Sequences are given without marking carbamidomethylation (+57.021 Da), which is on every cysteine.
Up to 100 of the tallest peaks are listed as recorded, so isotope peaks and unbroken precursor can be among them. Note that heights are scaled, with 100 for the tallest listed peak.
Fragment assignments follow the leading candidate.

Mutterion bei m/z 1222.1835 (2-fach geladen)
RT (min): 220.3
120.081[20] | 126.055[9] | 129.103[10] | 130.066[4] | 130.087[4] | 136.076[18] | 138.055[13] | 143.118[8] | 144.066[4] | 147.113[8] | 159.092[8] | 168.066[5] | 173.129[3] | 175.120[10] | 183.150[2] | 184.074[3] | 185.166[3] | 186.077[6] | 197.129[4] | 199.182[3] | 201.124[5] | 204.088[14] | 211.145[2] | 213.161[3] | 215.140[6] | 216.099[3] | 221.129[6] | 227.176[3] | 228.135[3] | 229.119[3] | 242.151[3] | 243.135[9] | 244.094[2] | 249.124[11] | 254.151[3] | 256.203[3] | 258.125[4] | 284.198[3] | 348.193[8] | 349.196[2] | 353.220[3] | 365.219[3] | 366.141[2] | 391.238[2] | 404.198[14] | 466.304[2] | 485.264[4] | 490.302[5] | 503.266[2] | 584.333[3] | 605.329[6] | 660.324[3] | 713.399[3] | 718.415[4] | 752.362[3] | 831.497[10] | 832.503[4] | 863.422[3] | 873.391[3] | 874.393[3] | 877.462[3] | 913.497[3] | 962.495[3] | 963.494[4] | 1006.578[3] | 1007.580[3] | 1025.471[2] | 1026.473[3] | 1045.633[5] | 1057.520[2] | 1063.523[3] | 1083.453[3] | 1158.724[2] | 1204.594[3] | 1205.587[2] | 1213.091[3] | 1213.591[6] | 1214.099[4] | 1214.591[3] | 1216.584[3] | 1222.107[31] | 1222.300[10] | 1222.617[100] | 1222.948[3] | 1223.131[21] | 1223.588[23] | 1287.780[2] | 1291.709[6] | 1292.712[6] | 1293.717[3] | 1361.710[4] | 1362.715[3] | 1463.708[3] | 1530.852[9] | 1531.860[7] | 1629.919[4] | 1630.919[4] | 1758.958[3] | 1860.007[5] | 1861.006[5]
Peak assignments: 175.120 is y1 +R | 490.302 is y4 +TLT | 605.329 is y5 +D | 718.415 is y6 +I | 831.497 is y7 +L | 1045.633 is y9 +TI | 1158.724 is y10 +I | 1530.852 is y13 +NEE | 1629.919 is y14 +V | 1758.958 is y15 +E | 1860.007 is y16 +T | 243.135 is b2 +EI | 485.264 is b4 +IE | 584.333 is b5 +V | 913.497 is b8 +TEV | 215.140 is a2 | 832.503 is y7 M+1 | 1531.860 is y13 M+1 | 1630.919 is y14 M+1 | 1861.006 is y16 M+1
ID: EIIEVTEVNEEITILIDTLTR
Posterior probability: 98%
Molecular formula: C107H183N25O39
Error: +17.2 ppm
Share of listed intensity explained: 17%
Cleavages seen: 13 of 20
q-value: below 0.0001

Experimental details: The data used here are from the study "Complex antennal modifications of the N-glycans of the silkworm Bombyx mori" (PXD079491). Organism(s): Bombyx mori. Sample conditions: extract: HILIC glycopeptide enrichment, trypsin in-solution digest. Digestion of the proteins employed trypsin. The instrument in this experiment was Q Exactive HF; ions were fragmented by HCD.